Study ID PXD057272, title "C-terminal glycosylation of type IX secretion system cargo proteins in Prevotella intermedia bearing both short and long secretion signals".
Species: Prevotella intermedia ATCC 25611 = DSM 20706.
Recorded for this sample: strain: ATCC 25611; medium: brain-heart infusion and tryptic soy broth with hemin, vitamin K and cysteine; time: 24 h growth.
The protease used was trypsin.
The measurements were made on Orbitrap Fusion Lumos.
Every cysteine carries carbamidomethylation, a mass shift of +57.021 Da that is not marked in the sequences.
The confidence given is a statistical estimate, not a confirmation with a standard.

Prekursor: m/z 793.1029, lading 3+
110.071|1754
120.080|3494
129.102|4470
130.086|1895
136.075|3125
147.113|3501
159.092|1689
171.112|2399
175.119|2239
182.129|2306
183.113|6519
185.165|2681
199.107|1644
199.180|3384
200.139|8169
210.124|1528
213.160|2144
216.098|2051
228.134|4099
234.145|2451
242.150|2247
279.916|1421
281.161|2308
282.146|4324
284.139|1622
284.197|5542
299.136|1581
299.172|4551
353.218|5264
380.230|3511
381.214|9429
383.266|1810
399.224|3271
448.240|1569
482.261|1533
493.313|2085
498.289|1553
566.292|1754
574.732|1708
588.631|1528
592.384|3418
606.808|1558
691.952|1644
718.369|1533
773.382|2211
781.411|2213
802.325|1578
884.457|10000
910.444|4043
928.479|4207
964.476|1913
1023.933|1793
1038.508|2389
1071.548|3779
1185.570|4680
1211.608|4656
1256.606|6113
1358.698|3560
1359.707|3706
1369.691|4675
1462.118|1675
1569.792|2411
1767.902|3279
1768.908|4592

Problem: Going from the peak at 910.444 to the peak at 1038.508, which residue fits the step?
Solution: Observed 128.064, residue mass 128.059, matched to glutamine (Q).

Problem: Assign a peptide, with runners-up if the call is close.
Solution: QVAVLVPTTVLAFQHYQTFSK
Confidence in the match: near certain

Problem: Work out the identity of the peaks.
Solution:
ion	m/z
y_1	147.113
y_2	234.145
y_3	381.214
y_4	482.261
y_6	773.382
y_7	910.444
y_8	1038.508
y_9	1185.570
y_10	1256.606
y_11	1369.691
y_15	1767.902
y_15++	884.457
b_2	228.134
b_3	299.172
y_1-H2O	129.102
y_1-NH3	130.086
b_2-H2O	210.124
b_3-H2O	281.161
b_3-NH3	282.146
b_4-H2O	380.230
b_5-H2O	493.313
b_6-H2O	592.384
a_2	200.139
int VA	171.112
int VL-CO	185.165
int PT	199.107
int VL	213.160
int AVL	284.197
int VAVL	383.266
int VPTT	399.224
imm. H	110.071
imm. F	120.080
imm. Y	136.075
y_15 isotope	1768.908